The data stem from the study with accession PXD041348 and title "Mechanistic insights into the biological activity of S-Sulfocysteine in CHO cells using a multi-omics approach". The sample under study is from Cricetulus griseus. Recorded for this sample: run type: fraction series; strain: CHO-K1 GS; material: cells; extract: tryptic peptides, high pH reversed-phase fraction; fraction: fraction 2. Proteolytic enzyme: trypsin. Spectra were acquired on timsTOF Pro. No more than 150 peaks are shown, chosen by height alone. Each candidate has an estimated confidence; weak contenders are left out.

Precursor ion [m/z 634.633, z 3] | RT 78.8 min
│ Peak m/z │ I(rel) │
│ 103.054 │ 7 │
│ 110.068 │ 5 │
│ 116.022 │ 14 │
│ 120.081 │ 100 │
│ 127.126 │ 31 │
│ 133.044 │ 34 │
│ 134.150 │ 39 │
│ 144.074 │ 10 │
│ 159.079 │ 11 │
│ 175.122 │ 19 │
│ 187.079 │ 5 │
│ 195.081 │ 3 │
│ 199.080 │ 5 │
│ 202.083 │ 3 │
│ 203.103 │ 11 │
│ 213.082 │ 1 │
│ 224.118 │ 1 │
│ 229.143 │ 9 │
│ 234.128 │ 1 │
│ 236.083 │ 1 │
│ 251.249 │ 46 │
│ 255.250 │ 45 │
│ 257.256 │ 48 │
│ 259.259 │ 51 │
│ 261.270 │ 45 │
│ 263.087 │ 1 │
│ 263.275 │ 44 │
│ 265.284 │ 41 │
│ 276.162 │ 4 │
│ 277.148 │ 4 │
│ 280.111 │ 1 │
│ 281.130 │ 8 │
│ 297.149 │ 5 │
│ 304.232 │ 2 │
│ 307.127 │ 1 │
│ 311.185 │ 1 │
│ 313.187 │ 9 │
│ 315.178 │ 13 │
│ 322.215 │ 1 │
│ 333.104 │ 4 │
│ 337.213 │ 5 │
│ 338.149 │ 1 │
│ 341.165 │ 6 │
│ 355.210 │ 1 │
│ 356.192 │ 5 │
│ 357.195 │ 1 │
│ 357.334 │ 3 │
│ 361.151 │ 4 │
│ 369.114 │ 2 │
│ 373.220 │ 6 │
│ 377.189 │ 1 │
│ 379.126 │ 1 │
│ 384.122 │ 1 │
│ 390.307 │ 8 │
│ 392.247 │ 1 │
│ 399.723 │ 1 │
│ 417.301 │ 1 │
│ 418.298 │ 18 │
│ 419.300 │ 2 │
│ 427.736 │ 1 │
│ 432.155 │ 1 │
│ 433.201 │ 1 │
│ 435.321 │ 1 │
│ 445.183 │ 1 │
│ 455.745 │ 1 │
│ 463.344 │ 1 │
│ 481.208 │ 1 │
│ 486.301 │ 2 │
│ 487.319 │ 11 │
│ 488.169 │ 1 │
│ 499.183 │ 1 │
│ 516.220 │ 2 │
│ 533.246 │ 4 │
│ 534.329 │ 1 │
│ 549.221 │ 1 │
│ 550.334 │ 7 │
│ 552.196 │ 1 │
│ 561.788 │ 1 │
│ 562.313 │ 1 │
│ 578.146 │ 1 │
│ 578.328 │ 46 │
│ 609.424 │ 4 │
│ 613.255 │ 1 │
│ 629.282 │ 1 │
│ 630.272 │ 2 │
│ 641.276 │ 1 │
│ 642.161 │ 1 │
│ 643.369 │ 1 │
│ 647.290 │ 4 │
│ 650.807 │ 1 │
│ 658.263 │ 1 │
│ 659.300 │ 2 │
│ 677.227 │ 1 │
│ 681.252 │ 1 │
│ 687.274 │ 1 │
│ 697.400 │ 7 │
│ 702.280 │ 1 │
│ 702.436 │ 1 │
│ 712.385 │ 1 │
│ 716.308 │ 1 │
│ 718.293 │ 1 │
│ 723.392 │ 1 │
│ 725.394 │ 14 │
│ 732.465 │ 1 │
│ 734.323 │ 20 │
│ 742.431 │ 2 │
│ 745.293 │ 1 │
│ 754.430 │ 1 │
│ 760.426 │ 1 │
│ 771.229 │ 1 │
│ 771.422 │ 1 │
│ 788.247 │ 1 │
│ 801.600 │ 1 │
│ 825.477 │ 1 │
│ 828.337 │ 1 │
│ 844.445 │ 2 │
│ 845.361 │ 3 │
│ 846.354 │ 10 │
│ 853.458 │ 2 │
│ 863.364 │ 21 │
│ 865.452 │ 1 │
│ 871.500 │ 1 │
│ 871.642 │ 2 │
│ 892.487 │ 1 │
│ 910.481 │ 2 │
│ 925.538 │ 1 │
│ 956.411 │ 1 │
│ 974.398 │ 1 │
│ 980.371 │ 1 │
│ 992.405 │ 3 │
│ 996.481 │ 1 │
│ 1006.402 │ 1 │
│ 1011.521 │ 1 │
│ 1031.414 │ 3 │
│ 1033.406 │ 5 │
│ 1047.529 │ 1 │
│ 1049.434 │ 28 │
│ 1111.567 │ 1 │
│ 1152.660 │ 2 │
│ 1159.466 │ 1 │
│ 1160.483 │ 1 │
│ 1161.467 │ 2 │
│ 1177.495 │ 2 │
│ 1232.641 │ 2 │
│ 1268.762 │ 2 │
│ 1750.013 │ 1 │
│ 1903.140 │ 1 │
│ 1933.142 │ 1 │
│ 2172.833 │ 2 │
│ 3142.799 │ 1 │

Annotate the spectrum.
y1+ (175.122) | y2+ (276.162) | y3+ (373.220) | y4+ (533.246) | y5+ (647.290) | y6+ (734.323) | y7+ (863.364) | y8+ (992.405) | y9+ (1049.434) | y10+ (1177.495) | b1+ (418.298) | b2+ (578.328) | b3+ (725.394) | b4+ (853.458) | b5+ (910.481) | y3-H2O+ (355.210) | y3-NH3+ (356.192) | y4-NH3+ (516.220) | y5-H2O+ (629.282) | y5-NH3+ (630.272) | y6-H2O+ (716.308) | y7-H2O+ (845.361) | y7-NH3+ (846.354) | y8-H2O+ (974.398) | y9-H2O+ (1031.414) | y10-H2O+ (1159.466) | a1+ (390.307) | a2+ (550.334) | a3+ (697.400) | F immonium (120.081) | C(cam) immonium (133.044) | reporter ion (127.126) | reporter ion (134.150) | y3-NH3+ isotope (357.195) | b1+ isotope (419.300)

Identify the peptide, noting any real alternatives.
(+304.21)-IC(+57.02)FQGEESNC(+57.02)PTR - secure

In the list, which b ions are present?
b1, b2, b3, b4 and b5.